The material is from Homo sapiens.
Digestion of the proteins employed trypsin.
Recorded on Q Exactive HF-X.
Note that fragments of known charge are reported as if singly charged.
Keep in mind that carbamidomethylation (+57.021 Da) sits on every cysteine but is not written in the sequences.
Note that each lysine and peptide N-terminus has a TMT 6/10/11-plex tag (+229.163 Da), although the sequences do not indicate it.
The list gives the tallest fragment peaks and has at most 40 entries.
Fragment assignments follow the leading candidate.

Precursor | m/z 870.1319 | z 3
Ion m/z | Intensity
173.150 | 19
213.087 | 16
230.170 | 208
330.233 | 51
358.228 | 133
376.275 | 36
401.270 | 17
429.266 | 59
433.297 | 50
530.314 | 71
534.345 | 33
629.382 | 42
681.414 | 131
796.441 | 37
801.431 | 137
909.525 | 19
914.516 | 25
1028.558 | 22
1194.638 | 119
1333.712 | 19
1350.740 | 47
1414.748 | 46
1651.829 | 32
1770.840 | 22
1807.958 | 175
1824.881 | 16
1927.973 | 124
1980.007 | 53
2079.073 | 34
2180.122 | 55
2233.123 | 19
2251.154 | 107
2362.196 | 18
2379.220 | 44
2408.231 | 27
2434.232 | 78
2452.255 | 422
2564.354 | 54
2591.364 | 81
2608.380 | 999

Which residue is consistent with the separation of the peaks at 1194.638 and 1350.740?
The gap comes to 156.102. The residue that fits is arginine (R), residue mass 156.101.

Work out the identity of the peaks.
2608.380 -> parent | 230.170 -> cleaved tag | 1807.958 -> y14 | 801.431 -> b6 | 358.228 -> b1 | 681.414 -> y4 | 1927.973 -> b16 | 1194.638 -> y9 | 2251.154 -> y19 | 530.314 -> b3 | 429.266 -> b2 | 2180.122 -> y18 | 1980.007 -> y16 | 330.233 -> a1 | 433.297 -> y2 | 1350.740 -> y10 | 1414.748 -> b11 | 629.382 -> b4 | 796.441 -> y5 | 376.275 -> y1 | 2079.073 -> y17 | 534.345 -> y3 | 914.516 -> b7 | 1028.558 -> b8 | 2233.123 -> b19 | 909.525 -> y6 | 1333.712 -> y10-NH3 | 401.270 -> a2

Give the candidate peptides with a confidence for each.
QATVGDINTERPGMLDFTGK
ID confidence: 0.99
Not ruled out: none

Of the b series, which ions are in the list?
b1, b2, b3, b4, b6, b7, b8, b11, b16 and b19.